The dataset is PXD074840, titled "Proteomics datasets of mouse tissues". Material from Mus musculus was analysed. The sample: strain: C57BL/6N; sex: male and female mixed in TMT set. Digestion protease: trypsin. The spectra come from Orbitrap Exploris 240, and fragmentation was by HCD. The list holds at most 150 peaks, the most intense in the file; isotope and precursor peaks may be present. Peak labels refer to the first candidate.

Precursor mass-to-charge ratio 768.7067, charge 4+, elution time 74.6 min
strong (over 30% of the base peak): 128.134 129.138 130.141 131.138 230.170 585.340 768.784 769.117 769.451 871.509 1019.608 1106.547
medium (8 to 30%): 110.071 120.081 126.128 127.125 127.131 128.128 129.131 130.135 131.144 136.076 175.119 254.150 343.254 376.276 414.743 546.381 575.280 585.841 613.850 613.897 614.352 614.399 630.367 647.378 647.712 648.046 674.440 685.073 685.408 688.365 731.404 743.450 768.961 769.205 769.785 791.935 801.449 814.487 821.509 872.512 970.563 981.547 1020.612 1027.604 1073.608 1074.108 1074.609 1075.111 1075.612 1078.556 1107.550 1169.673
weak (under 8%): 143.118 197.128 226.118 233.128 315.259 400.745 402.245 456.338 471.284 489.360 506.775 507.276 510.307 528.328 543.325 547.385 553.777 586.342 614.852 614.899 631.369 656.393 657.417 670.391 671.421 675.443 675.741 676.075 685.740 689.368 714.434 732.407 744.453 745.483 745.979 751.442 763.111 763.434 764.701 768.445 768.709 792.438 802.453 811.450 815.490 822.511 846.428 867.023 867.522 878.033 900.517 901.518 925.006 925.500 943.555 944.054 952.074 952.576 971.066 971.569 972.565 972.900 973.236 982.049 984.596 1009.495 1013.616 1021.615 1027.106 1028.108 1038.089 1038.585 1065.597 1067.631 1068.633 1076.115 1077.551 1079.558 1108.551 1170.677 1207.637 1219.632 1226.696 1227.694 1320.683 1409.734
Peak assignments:
m/z 769.451: parent(4+) iso3
m/z 230.170: whole tag
m/z 129.138: reporter
m/z 131.138: reporter
m/z 128.134: reporter
m/z 585.340: b8(2+)
m/z 130.141: reporter
m/z 1019.608: y7
m/z 130.135: reporter
m/z 129.131: reporter
m/z 127.125: reporter
m/z 546.381: y3
m/z 128.128: reporter
m/z 376.276: y1
m/z 647.712: b13(3+) iso1
m/z 126.128: reporter
m/z 127.131: reporter
m/z 769.205: parent(4+) iso2
m/z 131.144: reporter
m/z 585.841: b8(2+) iso1
m/z 1020.612: y7 iso1
m/z 613.850: b9(2+)
m/z 647.378: b13(3+)
m/z 768.961: parent(4+) iso1
m/z 120.081: imm. F
m/z 685.408: b14(3+) iso1
m/z 685.073: b14(3+)
m/z 791.935: b12(2+)
m/z 614.352: b9(2+) iso1
m/z 1027.604: b14(2+) iso1
m/z 970.563: b13(2+)
m/z 674.440: y4
m/z 1169.673: b8
m/z 343.254: b1
m/z 414.743: b5(2+)
m/z 648.046: b13(3+) iso2
m/z 821.509: y5
m/z 745.483: y9(2+)
m/z 792.438: b12(2+) iso1
m/z 1027.106: b14(2+)
m/z 1226.696: b9
m/z 971.066: b13(2+) iso1
m/z 547.385: y3 iso1
m/z 768.709: parent(4+)
m/z 867.023: y11(2+)
m/z 586.342: b8(2+) iso2
m/z 685.740: b14(3+) iso2
m/z 952.576: y13(2+) iso1
m/z 1028.108: b14(2+) iso2
m/z 471.284: b6(2+)
m/z 489.360: y2
m/z 745.979: y9(2+) iso1
m/z 1227.694: b9 iso1
m/z 952.074: y13(2+)
m/z 315.259: a1
m/z 614.852: b9(2+) iso2
m/z 943.555: y13-NH3(2+)
m/z 944.054: y13-NH3(2+) iso1
m/z 822.511: y5 iso1
m/z 1170.677: b8 iso1
m/z 867.522: y11(2+) iso1
m/z 670.391: b10(2+)
m/z 714.434: internal IQDK(+229.16)
m/z 971.569: b13(2+) iso2
m/z 1021.615: y7 iso2
m/z 657.417: y4-NH3
m/z 811.450: b5-NH3
m/z 675.443: y4 iso1
m/z 510.307: y7(2+)
Call: (+229.16)-IRAEELLDGIQDK(+229.16)IPTFQGLK(+229.16)
ID confidence: secure, 99%
Modifications: a TMT 6/10/11-plex tag on the N-terminus, a TMT 6/10/11-plex tag on K13 and a TMT 6/10/11-plex tag on K21 | Cleavages seen: 14 of 20 | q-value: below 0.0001 | Protein: N-acetylneuraminate lyase (Npl, Q9DCJ9) | Location: 153-173 | Precursor neutral mass: 3070.798 Da | Residues the ladder does not order: R2-E5, L7-D8, Q11-D12, P15-T16
Probably mixed in: (+229.16)-ALSEIAGITLPYDTLDQVR, 3+, precursor 768.76. Ions: y1 175.119, y3 402.245, b4 630.367, y6 731.404, b5 743.450, b6 814.487, y7 846.428, b7 871.509, b8 984.596, y8 1009.495, y9 1106.547, y10 1219.632, y11 1320.683